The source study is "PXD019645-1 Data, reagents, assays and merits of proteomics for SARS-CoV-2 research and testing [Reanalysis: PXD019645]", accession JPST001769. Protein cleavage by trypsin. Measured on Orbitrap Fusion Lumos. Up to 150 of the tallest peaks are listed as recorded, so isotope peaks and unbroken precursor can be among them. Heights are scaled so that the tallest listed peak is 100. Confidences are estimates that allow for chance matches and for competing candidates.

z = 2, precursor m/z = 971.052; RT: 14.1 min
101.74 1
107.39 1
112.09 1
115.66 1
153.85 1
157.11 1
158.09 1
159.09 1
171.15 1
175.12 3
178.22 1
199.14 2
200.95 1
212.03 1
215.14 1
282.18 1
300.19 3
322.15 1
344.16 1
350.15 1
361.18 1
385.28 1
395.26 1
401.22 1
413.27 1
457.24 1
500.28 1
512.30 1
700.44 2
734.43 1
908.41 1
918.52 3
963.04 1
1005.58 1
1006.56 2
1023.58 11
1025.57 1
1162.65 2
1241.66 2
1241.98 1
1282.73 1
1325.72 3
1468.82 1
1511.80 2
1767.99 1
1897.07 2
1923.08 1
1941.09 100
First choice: VVTLWYRPPELLLGER
Match confidence: 0.90
Modifications: none
Calculated mass: 1940.0884 Da
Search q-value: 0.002
Measured neutral mass: 1940.089 Da
Fragment annotation: R-NH3 immonium at 112.09, y1-H2O+ at 157.11, y1-NH3+ at 158.09, W immonium at 159.09, a2+ at 171.15, y1+ at 175.12, b2+ at 199.14, b3-H2O+ at 282.18, b3+ at 300.19, y3-NH3+ at 344.16, y3+ at 361.18, a4+ at 385.28, b4-H2O+ at 395.26, internal-TLW at 401.22, b4+ at 413.27, y4-NH3+ at 457.24, internal-VTLW at 500.28, y6+ at 700.44, b7+ at 918.52, y9-H2O+ at 1005.58, y9-NH3+ at 1006.56, y9+ at 1023.58, y10-NH3+ at 1162.65, b10+ at 1241.66, y11-NH3+ at 1325.72, y12-NH3+ at 1511.80, p+ at 1941.09